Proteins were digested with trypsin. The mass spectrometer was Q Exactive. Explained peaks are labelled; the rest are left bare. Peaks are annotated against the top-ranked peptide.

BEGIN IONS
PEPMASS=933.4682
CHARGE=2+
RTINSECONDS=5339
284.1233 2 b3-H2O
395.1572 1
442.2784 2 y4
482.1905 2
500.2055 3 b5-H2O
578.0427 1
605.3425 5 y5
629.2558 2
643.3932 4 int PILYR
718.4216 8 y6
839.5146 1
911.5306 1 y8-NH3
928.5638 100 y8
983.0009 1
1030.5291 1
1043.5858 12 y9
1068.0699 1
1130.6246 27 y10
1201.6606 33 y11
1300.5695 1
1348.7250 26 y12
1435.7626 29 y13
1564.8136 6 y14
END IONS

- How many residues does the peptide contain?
  A total of 17 residues.

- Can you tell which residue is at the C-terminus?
  The residue is alanine (A).

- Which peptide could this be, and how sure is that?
  EATESFASDPILYRPVA - very high, 99%

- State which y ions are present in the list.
  y4, y5, y6, y8, y9, y10, y11, y12, y13 and y14.